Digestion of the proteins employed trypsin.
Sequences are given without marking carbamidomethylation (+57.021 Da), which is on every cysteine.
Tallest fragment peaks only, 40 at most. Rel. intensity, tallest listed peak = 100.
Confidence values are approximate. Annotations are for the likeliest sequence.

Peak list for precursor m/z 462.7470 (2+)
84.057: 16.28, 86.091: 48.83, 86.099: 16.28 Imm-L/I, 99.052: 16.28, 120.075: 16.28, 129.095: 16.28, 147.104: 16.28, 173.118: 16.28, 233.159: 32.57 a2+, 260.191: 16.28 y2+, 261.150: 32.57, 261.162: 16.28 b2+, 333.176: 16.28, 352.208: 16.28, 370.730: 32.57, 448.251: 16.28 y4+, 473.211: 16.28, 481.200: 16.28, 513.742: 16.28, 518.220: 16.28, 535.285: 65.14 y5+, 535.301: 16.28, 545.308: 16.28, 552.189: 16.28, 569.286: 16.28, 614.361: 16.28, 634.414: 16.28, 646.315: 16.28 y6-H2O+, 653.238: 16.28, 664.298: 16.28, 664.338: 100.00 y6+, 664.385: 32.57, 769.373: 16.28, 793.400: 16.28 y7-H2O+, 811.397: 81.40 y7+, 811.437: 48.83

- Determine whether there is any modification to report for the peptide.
  No, nothing to report.

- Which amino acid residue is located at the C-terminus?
  Lysine, i.e. K.

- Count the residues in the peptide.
  It contains 8 residues.

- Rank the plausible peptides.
  IFESGMIK
Conf.: very high